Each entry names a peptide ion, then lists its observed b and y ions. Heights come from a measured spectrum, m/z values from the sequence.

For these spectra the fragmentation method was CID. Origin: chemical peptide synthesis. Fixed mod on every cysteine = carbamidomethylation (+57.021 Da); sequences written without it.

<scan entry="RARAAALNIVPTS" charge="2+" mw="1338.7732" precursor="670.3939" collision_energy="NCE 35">
<mz>207.098 228.146 299.183 304.150 384.247 403.219 412.746 455.284 469.288 516.303 518.822 526.321 567.349 592.343 597.358 617.873 630.346 710.442 743.430 814.467 824.485 885.504 937.569 956.541 1036.637 1112.642 1133.690 1183.679 1234.738</mz>
<intensity>1 1 2 15 2 4 35 34 47 2 100 2 14 4 1 59 3 2 1 1 5 1 7 1 29 1 1 3 1</intensity>
<label>"y2" "b2" "b6^2+" "y3" "b3" "y4" "b8^2+" "b4" "b9^2+" "y5" "b10^2+" "b5" "b11^2+" "y12^2+" "b6" "b12^2+" "y6" "b7" "y7" "y8" "b8" "y9" "b9" "y10" "b10" "y11" "b11" "y12" "b12"</label>
</scan>

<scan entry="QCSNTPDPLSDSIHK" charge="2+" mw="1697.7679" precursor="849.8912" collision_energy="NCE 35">
<mz>284.172 289.096 397.256 400.219 484.288 490.171 506.259 554.785 591.219 599.315 605.309 662.331 686.347 688.272 705.847 776.838 799.431 803.299 896.484 900.352 1011.511 1013.436 1100.468 1108.563 1209.611 1215.495 1302.527 1323.654 1410.686 1415.611 1552.670 1570.717</mz>
<intensity>5 3 1 2 17 8 1 1 8 7 12 3 19 2 12 21 2 26 100 1 3 5 2 62 8 6 1 3 11 1 2 1</intensity>
<label>"y2" "b2" "y3" "y7^2+" "y4" "b4" "y9^2+" "y10^2+" "b5" "y5" "y11^2+" "y12^2+" "y6" "b6" "y13^2+" "b14^2+" "y7" "b7" "y8" "b8" "y9" "b9" "b10" "y10" "y11" "b11" "b12" "y12" "y13" "b13" "b14" "y14"</label>
</scan>

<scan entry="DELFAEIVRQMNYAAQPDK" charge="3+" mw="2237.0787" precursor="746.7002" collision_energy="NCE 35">
<mz>244.129 245.077 262.140 315.166 358.161 359.193 396.698 453.719 487.251 505.229 519.240 537.285 558.288 576.266 583.269 601.314 629.325 661.320 666.834 705.309 710.854 723.856 767.396 792.389 805.388 818.393 831.917 840.906 867.436 876.425 906.432 917.461 940.970 988.980 997.512 1037.472 1073.563 1165.531 1201.621 1332.662 1420.700 1446.705 1609.768 1662.827 1751.842</mz>
<intensity>2 13 2 1 18 33 2 2 11 13 2 8 26 7 4 47 48 27 8 10 35 17 19 26 74 16 45 37 90 38 36 17 100 10 54 5 6 5 7 4 1 2 1 1 1</intensity>
<label>"y4^2+" "b2" "y2" "y6^2+" "b3" "y3" "y7^2+" "y8^2+" "y4" "b4" "y9^2+" "b9^2+" "y5" "b5" "y10^2+" "b10^2+" "y6" "y11^2+" "b11^2+" "b6" "y12^2+" "b12^2+" "y13^2+" "y7" "b13^2+" "b7" "y14^2+" "b14^2+" "y15^2+" "b15^2+" "y8" "b8" "y16^2+" "b17^2+" "y17^2+" "y9" "b9" "y10" "b10" "b11" "y12" "b12" "b13" "y14" "b15"</label>
</scan>

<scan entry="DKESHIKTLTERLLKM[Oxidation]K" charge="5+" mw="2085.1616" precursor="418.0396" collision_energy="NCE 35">
<mz>141.419 147.113 179.114 187.090 211.625 216.809 244.129 268.167 268.842 280.152 294.148 299.135 313.835 345.539 351.529 355.677 373.172 383.234 385.212 402.760 422.243 428.226 459.615 460.204 467.281 480.260 497.309 517.805 517.954 526.790 542.996 555.649 572.006 574.347 577.314 597.263 598.348 624.871 647.359 648.411 657.719 688.918 710.347 745.460 776.428 804.512 832.970 838.442 857.506 933.555 939.489 970.535 1052.573 1147.687</mz>
<intensity>2 15 1 24 5 4 20 7 20 7 17 21 9 36 16 29 82 41 18 60 7 10 38 24 52 56 63 100 100 30 20 19 21 38 24 25 37 22 5 6 3 9 17 1 3 1 3 1 1 1 1 1 1 1</intensity>
<label>"y3^3+" "y1" "y4^3+" "b3^2+" "y3^2+" "y5^3+" "b2" "y4^2+" "y6^3+" "b7^3+" "y2" "b5^2+" "b8^3+" "y8^3+" "b9^3+" "b6^2+" "b3" "y9^3+" "b10^3+" "y6^2+" "y3" "b11^3+" "y11^3+" "b4" "y7^2+" "b12^3+" "y12^3+" "y8^2+" "b13^3+" "b9^2+" "y13^3+" "b14^3+" "y14^3+" "y9^2+" "b10^2+" "b5" "b15^3+" "y10^2+" "b16^3+" "y5" "y16^3+" "y11^2+" "b6" "y12^2+" "b13^2+" "y6" "b14^2+" "b7" "y14^2+" "y7" "b8" "b16^2+" "b9" "y9"</label>
</scan>

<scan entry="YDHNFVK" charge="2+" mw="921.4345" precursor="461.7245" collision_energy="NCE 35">
<mz>147.113 246.181 254.150 279.098 322.679 339.138 380.193 388.672 393.250 416.156 507.293 530.199 644.352 677.268 759.378 776.336</mz>
<intensity>9 4 1 14 100 1 22 1 4 8 18 3 47 10 20 41</intensity>
<label>"y1" "y2" "y4^2+" "b2" "y5^2+" "b5^2+" "y6^2+" "b6^2+" "y3" "b3" "y4" "b4" "y5" "b5" "y6" "b6"</label>
</scan>

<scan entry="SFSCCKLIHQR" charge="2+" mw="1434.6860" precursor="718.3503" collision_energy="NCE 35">
<mz>235.108 303.178 322.140 385.652 440.236 442.194 477.769 482.170 498.736 553.320 631.294 642.201 666.405 674.834 770.296 794.500 883.380 954.530 996.464 1114.561 1133.523 1201.593 1261.582</mz>
<intensity>4 25 4 1 100 11 5 4 1 64 8 6 53 16 5 17 21 13 21 2 10 4 1</intensity>
<label>"b2" "y2" "b3" "b6^2+" "y3" "b7^2+" "y7^2+" "b4" "b8^2+" "y4" "b10^2+" "b5" "y5" "y10^2+" "b6" "y6" "b7" "y7" "b8" "y8" "b9" "y9" "b10"</label>
</scan>

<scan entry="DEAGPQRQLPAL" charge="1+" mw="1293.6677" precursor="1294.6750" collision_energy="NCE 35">
<mz>373.135 413.276 470.188 541.334 598.247 697.436 754.348 825.494 882.406 922.547 979.568 995.490 1050.605 1092.543 1163.580 1179.648</mz>
<intensity>1 1 1 1 1 1 5 1 3 3 5 4 48 1 4 100</intensity>
<label>"b4" "y4" "b5" "y5" "b6" "y6" "b7" "y7" "b8" "y8" "y9" "b9" "y10" "b10" "b11" "y11"</label>
</scan>

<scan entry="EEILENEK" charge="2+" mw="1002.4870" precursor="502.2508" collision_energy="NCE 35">
<mz>147.113 259.092 260.124 276.155 316.666 372.177 373.208 390.198 437.729 485.261 519.241 614.303 632.325 728.346 745.409 857.389 874.452</mz>
<intensity>1 5 1 4 1 4 24 45 1 5 100 2 67 1 14 1 1</intensity>
<label>"y1" "b2" "y4^2+" "y2" "y5^2+" "b3" "y6^2+" "y3" "y7^2+" "b4" "y4" "b5" "y5" "b6" "y6" "b7" "y7"</label>
</scan>

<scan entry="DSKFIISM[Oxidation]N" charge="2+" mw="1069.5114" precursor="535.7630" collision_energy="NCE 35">
<mz>203.066 280.096 296.160 331.161 367.128 396.219 434.733 469.736 478.230 478.250 480.212 591.314 593.296 704.398 740.365 791.430 868.460 938.465 955.492</mz>
<intensity>1 5 1 5 81 1 1 3 6 6 51 49 11 100 20 6 3 11 1</intensity>
<label>"b2" "y2" "b5^2+" "b3" "y3" "b7^2+" "y7^2+" "b8^2+" "b4" "y8^2+" "y4" "b5" "y5" "b6" "y6" "b7" "y7" "b8" "y8"</label>
</scan>

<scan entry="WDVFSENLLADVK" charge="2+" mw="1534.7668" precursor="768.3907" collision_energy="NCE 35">
<mz>246.181 302.114 361.208 401.182 432.245 451.253 545.329 548.250 568.303 617.838 635.282 658.413 675.351 772.456 878.368 901.499 988.531 991.452 1104.536 1135.599 1175.573 1234.668 1290.600 1349.695 1389.668</mz>
<intensity>12 30 19 30 33 1 24 10 2 8 5 8 1 1 3 24 84 8 15 100 13 40 16 7 12</intensity>
<label>"y2" "b2" "y3" "b3" "y4" "y8^2+" "y5" "b4" "y10^2+" "y11^2+" "b5" "y6" "y12^2+" "y7" "b7" "y8" "y9" "b8" "b9" "y10" "b10" "y11" "b11" "y12" "b12"</label>
</scan>

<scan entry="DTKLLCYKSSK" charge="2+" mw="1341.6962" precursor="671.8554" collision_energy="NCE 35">
<mz>217.082 234.145 286.176 321.177 345.177 366.191 443.229 449.272 458.261 555.287 563.818 571.345 598.803 612.335 614.342 731.376 772.366 885.450 894.439 998.534 1022.534 1109.566 1126.629 1196.598</mz>
<intensity>1 5 3 11 5 2 6 9 19 11 25 14 15 16 100 7 35 60 7 43 15 5 3 8</intensity>
<label>"b2" "y2" "b5^2+" "y3" "b3" "b6^2+" "y7^2+" "y4" "b4" "b9^2+" "y9^2+" "b5" "b10^2+" "y5" "y10^2+" "b6" "y6" "y7" "b7" "y8" "b8" "b9" "y9" "b10"</label>
</scan>

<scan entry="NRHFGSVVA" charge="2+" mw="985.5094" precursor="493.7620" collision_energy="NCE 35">
<mz>189.123 271.151 278.143 288.192 306.654 350.170 375.224 399.704 408.210 432.245 436.741 449.238 555.279 579.314 612.300 699.332 716.373 798.401 872.474 897.469</mz>
<intensity>4 2 1 1 1 5 1 67 4 2 1 100 4 1 2 2 2 14 1 1</intensity>
<label>"y2" "b2" "b4^2+" "y3" "b5^2+" "b6^2+" "y4" "b7^2+" "b3" "y5" "y8^2+" "b8^2+" "b4" "y6" "b5" "b6" "y7" "b7" "y8" "b8"</label>
</scan>

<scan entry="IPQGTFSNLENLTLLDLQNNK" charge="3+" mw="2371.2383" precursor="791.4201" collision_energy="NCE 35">
<mz>261.156 366.188 375.199 479.272 497.272 503.257 529.796 616.341 644.340 707.880 731.368 731.372 764.422 821.444 844.452 845.415 864.960 957.536 958.499 1058.584 1087.542 1130.084 1171.668 1201.585 1285.711 1314.669 1415.717 1528.801 1641.881 1641.885</mz>
<intensity>6 7 34 6 8 28 10 23 12 24 100 100 64 50 91 29 5 21 18 30 27 3 7 20 5 15 8 13 3 3</intensity>
<label>"y2" "y6^2+" "y3" "y8^2+" "b5" "y4" "y9^2+" "y5" "b6" "y12^2+" "y6" "b7" "y13^2+" "y14^2+" "y7" "b8" "y15^2+" "y8" "b9" "y9" "b10" "y20^2+" "y10" "b11" "y11" "b12" "b13" "b14" "y14" "b15"</label>
</scan>

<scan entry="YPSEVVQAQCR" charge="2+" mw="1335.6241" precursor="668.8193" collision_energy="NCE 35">
<mz>261.123 335.150 348.155 381.190 430.724 463.208 477.198 495.245 534.245 538.761 576.266 587.288 662.304 675.335 761.372 803.393 860.441 874.430 989.483 1002.489 1076.515 1162.520 1173.568</mz>
<intensity>8 11 4 1 4 22 16 1 54 3 24 69 54 3 100 16 54 7 19 5 50 3 4</intensity>
<label>"b2" "y2" "b3" "y6^2+" "y7^2+" "y3" "b4" "y8^2+" "y4" "y9^2+" "b5" "y10^2+" "y5" "b6" "y6" "b7" "y7" "b8" "y8" "b9" "y9" "b10" "y10"</label>
</scan>